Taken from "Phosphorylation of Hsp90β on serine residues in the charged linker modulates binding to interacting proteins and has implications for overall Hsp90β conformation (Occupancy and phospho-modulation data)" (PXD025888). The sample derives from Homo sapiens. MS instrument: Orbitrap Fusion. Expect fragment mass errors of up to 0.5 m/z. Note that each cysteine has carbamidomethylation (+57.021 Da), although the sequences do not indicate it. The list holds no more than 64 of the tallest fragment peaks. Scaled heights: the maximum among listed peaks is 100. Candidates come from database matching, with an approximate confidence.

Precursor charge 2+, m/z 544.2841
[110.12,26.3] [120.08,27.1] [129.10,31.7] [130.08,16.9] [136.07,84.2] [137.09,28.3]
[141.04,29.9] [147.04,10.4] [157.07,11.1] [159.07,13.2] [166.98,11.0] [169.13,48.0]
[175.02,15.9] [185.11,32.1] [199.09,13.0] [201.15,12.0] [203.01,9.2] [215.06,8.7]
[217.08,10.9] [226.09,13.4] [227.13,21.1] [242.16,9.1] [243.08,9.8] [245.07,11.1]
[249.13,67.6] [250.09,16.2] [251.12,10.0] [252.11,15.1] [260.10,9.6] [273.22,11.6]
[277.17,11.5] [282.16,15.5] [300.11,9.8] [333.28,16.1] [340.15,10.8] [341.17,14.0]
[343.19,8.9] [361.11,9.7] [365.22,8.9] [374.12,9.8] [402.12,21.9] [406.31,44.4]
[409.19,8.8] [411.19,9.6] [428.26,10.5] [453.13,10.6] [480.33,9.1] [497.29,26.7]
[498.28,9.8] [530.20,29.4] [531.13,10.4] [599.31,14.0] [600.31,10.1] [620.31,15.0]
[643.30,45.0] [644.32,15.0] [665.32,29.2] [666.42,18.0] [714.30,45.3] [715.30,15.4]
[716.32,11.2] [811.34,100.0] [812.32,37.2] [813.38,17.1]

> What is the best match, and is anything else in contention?
* YLPALQGCR[Label:13C(6)15N(4)] | 99%

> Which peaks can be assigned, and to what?
185.11	y1+
402.12	y3+
530.20	y4+
643.30	y5+
714.30	y6+
811.34	y7+
406.31	y7++
277.17	b2+
374.12	b3+
249.13	a2+
531.13	y4+ 13C
644.32	y5+ 13C
715.30	y6+ 13C
812.32	y7+ 13C